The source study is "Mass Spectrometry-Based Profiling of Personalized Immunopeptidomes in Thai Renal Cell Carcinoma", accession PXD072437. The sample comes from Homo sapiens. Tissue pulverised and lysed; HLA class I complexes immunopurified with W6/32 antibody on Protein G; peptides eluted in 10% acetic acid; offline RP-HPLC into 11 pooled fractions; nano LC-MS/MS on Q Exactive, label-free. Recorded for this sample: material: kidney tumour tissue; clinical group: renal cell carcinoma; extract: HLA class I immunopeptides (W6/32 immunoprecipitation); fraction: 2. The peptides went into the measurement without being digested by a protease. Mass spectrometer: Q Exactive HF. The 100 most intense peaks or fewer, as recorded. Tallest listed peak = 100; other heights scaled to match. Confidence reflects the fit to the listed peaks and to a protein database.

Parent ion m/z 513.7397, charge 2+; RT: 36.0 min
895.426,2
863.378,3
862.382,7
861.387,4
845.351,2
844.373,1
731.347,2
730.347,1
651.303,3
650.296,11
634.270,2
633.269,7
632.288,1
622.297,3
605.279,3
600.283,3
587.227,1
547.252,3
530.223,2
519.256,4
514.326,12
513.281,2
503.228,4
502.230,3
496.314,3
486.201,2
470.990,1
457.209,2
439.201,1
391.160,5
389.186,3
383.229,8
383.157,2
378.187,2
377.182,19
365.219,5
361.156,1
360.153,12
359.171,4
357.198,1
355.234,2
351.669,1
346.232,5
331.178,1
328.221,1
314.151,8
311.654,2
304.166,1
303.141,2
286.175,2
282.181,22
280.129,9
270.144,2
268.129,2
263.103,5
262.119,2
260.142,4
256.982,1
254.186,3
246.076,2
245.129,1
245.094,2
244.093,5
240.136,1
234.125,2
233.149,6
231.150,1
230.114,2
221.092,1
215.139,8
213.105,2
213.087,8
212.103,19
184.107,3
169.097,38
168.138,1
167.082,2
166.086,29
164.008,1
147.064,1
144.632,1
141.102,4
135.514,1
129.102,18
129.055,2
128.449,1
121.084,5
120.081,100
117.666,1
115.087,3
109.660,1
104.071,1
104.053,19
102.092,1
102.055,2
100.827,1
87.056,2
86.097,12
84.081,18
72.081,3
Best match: MKENFPNF - almost certain
Modified residues: none
Error: +0.8 ppm
Intensity explained: 56%
Measured neutral mass: 1025.465 Da
Order taken from the database: none
Peak labels:
ion	m/z
y1	166.086
y2	280.129
y3	377.182
y7	895.426
b2	260.142
b3	389.186
b4	503.228
b5	650.296
b7	861.387
y2-H2O	262.119
y2-NH3	263.103
y3-H2O	359.171
y3-NH3	360.153
b4-NH3	486.201
b5-H2O	632.288
b5-NH3	633.269
b7-NH3	844.373
a5	622.297
int(PN-CO)	184.107
int(PN)	212.103
int(EN)	244.093
int(FP)	245.129
int(ENF)	391.160
int(KENF)	519.256
Imm-K-NH3	84.081
Imm-N	87.056
Imm-E	102.055
Imm-M	104.053
Imm-F	120.081
Imm-F iso1	121.084
int(PN) iso1	213.105
y3-NH3 iso1	361.156
y3 iso1	378.187
b5-NH3 iso1	634.270
b5 iso1	651.303